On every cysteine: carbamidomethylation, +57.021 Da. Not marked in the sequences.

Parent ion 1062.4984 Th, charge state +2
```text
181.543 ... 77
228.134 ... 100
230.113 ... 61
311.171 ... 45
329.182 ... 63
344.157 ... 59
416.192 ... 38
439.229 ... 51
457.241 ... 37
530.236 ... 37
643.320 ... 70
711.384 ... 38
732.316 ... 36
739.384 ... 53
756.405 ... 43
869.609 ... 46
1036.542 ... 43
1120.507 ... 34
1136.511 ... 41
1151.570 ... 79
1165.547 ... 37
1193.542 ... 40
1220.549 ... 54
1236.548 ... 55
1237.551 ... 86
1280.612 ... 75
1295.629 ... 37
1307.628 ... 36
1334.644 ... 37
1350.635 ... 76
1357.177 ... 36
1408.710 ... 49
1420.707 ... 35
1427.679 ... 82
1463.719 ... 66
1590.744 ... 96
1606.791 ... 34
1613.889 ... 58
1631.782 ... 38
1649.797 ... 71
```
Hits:
#1 VGDYVYFEN[Deamidated]SSSNPYLIR: 90%
Modified residues: deamidation on N9 | Molecular formula: C97H138N22O32 | Monoisotopic mass: 2122.9848 Da | Mass error: -1.2 ppm | Intensity explained: 17% | Order not shown by the fragments: V1-V5, S10-R18
Fragment ions: y9 (1036.542) | y10 (1151.570) | y11 (1280.612) | y12 (1427.679) | y13 (1590.744)

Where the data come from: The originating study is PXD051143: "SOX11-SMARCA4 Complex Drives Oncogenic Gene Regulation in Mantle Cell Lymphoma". The sample is from Homo sapiens. The protease here was trypsin. Fragmentation by HCD; spectra measured on Orbitrap Fusion Lumos.